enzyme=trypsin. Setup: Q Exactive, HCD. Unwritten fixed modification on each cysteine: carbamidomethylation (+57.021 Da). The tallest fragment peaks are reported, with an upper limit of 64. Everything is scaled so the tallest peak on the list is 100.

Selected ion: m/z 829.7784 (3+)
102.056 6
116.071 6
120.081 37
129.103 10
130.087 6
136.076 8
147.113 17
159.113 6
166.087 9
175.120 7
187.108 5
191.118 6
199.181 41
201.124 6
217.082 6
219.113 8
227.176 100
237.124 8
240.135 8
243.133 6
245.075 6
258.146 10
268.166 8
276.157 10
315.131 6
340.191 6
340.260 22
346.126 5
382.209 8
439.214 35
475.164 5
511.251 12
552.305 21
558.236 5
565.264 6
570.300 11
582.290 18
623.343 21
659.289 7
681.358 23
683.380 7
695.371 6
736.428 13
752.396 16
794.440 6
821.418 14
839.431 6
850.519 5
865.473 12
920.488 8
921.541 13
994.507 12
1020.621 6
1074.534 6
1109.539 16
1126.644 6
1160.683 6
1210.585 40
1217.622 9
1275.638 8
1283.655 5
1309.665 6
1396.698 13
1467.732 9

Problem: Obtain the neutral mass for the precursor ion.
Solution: First m/z − 1.00728, then × 3: 2486.313 Da.

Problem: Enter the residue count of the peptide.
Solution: The peptide is 23 residues long.

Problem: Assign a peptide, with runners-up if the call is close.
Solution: ILIPGINEAVASVTDEELAIYEK (confidence 99%)

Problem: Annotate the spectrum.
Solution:
immonium E 102.06
y1-H2O+ 129.10
y1-NH3+ 130.09
immonium Y 136.08
y1+ 147.11
internal SV-CO 159.11
internal SV 187.11
a2+ 199.18
internal VT 201.12
internal TD 217.08
b2+ 227.18
internal EL 243.13
internal DE 245.08
y2-H2O+ 258.15
internal IPG 268.17
y2+ 276.16
internal NEA 315.13
b3+ 340.26
internal TDE 346.13
internal PGIN 382.21
y3+ 439.21
internal PGINE 511.25
y4+ 552.31
internal PGINEA 582.29
y5+ 623.34
y6+ 736.43
b8+ 850.52
y7+ 865.47
b9+ 921.54
y8+ 994.51
b10+ 1020.62
y20++ 1074.53
y9+ 1109.54
b12-H2O+ 1160.68
y10+ 1210.59
y11+ 1309.67
y12+ 1396.70
y13+ 1467.73

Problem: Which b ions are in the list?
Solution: b2, b3, b8, b9 and b10.

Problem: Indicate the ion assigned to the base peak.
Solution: The ion b2+ gives the peak at m/z 227.176; it corresponds to the first 2 residues (IL), charge 1+.

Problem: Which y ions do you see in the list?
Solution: y1, y2, y3, y4, y5, y6, y7, y8, y9, y10, y11, y12, y13 and y20.